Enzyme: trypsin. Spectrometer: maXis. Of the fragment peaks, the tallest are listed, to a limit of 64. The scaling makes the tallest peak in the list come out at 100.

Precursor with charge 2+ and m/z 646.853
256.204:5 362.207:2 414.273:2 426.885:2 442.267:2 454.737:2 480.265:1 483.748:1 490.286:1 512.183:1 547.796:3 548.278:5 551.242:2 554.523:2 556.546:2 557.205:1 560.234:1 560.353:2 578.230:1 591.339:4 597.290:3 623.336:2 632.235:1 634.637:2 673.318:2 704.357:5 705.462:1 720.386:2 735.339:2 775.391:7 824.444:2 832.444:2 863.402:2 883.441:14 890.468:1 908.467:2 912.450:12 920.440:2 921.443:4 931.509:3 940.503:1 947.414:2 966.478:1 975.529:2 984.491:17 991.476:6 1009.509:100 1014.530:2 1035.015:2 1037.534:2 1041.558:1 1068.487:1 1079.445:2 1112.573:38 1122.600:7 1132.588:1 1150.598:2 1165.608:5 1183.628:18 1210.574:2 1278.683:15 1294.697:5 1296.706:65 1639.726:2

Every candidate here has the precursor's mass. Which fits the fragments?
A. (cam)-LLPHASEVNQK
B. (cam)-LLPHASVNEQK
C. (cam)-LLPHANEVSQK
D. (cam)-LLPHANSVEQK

Best fit: C

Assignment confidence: 0.85
Explained peaks: a2 = 256.204, y3 = 362.207, y6 = 704.357, y7 = 775.391, b7 = 832.444, y8 = 912.450, b8 = 931.509, y9-H2O = 991.476, y9 = 1009.509, y10 = 1122.600